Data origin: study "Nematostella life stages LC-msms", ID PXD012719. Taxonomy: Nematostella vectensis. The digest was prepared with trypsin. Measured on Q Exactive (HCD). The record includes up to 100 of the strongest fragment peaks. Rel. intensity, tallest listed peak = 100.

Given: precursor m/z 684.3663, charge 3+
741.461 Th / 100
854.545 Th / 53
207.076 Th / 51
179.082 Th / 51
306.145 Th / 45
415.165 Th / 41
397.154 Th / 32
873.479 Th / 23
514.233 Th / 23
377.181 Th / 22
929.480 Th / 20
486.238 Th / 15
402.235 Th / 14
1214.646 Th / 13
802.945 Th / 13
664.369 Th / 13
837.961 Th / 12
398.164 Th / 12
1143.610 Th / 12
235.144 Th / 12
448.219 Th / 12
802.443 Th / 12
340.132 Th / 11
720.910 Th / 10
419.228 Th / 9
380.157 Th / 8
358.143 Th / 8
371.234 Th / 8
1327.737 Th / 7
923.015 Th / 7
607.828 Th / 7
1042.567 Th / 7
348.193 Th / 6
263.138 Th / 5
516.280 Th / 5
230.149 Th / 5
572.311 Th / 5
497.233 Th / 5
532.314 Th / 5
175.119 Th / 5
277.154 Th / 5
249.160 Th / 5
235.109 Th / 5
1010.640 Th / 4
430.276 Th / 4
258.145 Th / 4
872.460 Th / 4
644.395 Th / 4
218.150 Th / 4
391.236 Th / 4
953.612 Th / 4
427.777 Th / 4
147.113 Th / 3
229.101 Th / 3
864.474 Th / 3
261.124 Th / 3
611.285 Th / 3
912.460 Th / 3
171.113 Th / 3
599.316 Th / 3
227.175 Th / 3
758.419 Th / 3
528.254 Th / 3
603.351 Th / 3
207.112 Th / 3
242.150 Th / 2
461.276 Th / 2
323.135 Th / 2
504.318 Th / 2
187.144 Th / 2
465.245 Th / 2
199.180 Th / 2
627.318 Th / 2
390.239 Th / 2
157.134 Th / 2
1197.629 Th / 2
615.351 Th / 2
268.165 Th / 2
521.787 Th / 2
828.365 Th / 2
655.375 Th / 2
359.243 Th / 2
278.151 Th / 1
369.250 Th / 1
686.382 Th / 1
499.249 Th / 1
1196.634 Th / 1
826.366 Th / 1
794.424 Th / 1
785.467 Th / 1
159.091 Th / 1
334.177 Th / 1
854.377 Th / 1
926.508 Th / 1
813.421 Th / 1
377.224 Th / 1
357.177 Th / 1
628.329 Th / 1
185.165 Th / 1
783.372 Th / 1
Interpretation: [Carbamyl]-YVAAYLLATLGNNKNPSAK
Chance of being right: 85%
Alternatives: anything else (15%)
Modified residues: carbamylation on the N-terminus; Chemical formula: C92H147N25O28; Monoisotopic mass: 2050.0847 Da; Error: -3.7 ppm; Matched intensity: 51%; Bond coverage: 16 of 18; Protein: Large ribosomal subunit protein P2 (NEMVEDRAFT_v1g160310, A7RLY2); Location: 3-21; Protein's organism: Nematostella vectensis
Matched peaks:
  147.113 y1
  171.113 internal VA
  179.082 a1
  199.180 internal LL-CO
  207.076 b1
  207.112 internal AY-CO
  218.150 y2
  227.175 internal LL
  235.109 internal AY
  242.150 internal VAA
  249.160 internal YL-CO
  277.154 internal YL
  278.151 a2
  306.145 b2
  348.193 internal AYL
  377.181 b3
  390.239 internal YLL
  402.235 y4
  419.228 internal AAYL
  448.219 b4
  461.276 internal AYLL
  465.245 y9^2
  499.249 y5-NH3
  516.280 y5
  521.787 y10^2
  572.311 y11^2
  599.316 y12-NH3^2
  607.828 y12^2
  611.285 b5
  664.369 y13^2
  720.910 y14^2
  758.419 y7
  802.443 y15^2
  802.945 y15^2 13C
  837.961 y16^2
  864.474 y17-H2O^2
  872.460 y8
  873.479 y17^2
  912.460 y9-NH3
  923.015 y18^2
  929.480 y9
  1042.567 y10
  1143.610 y11
  1196.634 y12-H2O
  1197.629 y12-NH3
  1214.646 y12
  1327.737 y13